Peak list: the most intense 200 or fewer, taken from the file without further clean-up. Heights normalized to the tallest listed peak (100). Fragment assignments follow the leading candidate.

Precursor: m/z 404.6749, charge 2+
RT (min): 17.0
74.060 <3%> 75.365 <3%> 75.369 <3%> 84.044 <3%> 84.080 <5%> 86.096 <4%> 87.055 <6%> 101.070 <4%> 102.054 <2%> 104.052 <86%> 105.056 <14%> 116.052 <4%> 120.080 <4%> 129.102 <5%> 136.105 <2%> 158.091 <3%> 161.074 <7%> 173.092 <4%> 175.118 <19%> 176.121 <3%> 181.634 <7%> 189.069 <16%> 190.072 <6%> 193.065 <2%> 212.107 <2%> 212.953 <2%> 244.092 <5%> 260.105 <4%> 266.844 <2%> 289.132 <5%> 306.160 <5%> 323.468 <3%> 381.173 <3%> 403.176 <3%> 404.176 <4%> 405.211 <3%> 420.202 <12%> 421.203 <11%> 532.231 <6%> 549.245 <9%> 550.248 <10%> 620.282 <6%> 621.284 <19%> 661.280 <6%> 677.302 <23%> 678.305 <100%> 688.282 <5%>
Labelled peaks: y1 = 175.118, y2 = 306.160, y3 = 420.202, y4 = 549.245, y5 = 620.282, y6 = 677.302, b2 = 189.069, b3 = 260.105, y1-NH3 = 158.091, y2-NH3 = 289.132, a2 = 161.074, int(EN) = 244.092, imm. E-H2O = 84.044, imm. N = 87.055, imm. E = 102.054, imm. M = 104.052, imm. M isotope = 105.056, y1 isotope = 176.121
Call: MGAENMR (confident, 99%)
Modifications: none; Chemical formula: C30H53N11O11S2; Backbone bonds with an ion: 6 of 6; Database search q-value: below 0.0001

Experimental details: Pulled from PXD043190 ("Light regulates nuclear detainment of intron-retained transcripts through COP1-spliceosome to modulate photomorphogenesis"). Organism of origin: Arabidopsis thaliana. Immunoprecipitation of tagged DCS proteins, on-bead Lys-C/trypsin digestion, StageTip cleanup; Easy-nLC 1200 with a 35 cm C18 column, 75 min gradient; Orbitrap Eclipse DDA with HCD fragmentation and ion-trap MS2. Conditions of this sample: genotype: DCS2 overexpression (YFP tag); treatment: immunoprecipitation bait DCS2 (YFP tag). The proteins had been digested by trypsin. Fragmentation | HCD.